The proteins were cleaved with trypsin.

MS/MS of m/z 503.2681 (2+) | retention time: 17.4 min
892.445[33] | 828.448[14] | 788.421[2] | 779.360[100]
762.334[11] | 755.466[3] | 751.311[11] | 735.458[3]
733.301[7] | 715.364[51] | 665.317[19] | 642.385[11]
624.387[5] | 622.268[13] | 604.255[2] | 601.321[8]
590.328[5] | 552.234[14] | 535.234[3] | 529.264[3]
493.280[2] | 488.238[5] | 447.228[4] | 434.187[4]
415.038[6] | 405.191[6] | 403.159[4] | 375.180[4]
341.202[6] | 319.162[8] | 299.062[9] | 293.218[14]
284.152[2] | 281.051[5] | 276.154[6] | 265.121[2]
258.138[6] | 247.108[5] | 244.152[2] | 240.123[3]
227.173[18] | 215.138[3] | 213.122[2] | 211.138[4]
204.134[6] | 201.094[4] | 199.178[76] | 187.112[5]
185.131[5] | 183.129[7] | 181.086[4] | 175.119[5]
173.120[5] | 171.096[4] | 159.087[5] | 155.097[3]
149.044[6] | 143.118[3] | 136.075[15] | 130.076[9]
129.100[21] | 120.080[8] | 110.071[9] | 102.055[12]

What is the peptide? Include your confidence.
LLNLM[Oxidation]EEK (0.99)

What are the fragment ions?
| m/z | ion |
|---|---|
| 276.154 | y2 +EK |
| 552.234 | y4 +M[Oxidation]E |
| 665.317 | y5 +L |
| 779.360 | y6 +N |
| 892.445 | y7 +L |
| 227.173 | b2 +LL |
| 488.238 | y4-CH4SO |
| 601.321 | y5-CH4SO |
| 715.364 | y6-CH4SO |
| 762.334 | y6-NH3 |
| 828.448 | y7-CH4SO |
| 199.178 | a2 |
| 102.055 | immonium E |